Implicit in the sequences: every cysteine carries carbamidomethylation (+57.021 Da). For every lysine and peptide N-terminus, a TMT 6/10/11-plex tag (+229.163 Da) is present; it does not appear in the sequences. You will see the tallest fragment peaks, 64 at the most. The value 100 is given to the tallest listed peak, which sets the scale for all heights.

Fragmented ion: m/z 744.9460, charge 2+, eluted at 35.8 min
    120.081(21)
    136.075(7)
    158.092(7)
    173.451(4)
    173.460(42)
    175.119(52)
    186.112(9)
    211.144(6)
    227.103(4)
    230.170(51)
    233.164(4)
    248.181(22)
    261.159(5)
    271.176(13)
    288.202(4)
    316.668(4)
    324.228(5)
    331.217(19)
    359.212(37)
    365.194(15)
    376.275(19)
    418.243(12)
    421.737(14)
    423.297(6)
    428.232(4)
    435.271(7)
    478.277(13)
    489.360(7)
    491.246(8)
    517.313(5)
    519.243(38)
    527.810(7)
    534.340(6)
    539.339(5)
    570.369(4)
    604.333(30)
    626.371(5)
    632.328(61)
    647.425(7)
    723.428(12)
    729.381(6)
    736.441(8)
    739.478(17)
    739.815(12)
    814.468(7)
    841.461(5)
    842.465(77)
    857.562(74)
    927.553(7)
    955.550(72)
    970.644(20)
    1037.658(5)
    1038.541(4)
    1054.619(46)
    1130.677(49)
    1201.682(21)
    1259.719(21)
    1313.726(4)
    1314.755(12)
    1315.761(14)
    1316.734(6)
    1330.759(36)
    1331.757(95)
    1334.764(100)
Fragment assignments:
120.081: immonium F
158.092: y1-NH3
175.119: y1
211.144: int. LP
230.170: whole tag
233.164: int. FL-CO
261.159: int. FL
271.176: y2-NH3
288.202: y2
324.228: int. LPL
331.217: a1
359.212: b1
418.243: y3-NH3
423.297: int. PLIV
435.271: y3
491.246: a2
517.313: y4-NH3
519.243: b2
534.340: y4
570.369: int. PLIVF
604.333: a3
632.328: b3
647.425: y5
729.381: b4
814.468: a5
842.465: b5
857.562: y7
927.553: a6
955.550: b6
970.644: y8
1054.619: b7
1130.677: y9
1201.682: b8
Putative IDs:
1) ECLPLIVFLR: 99%
Modified residues: only the fixed ones
Error: +2.5 ppm
Explained intensity: 60%
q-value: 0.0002
Order not fixed by the main ion series: none

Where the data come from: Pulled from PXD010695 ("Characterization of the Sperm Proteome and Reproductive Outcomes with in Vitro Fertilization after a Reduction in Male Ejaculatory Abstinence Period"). The sample was sourced from Homo sapiens. Sample details: material: sperm from semen; clinical group: normal. The digestion used trypsin. Data were collected with HCD fragmentation on Orbitrap Fusion.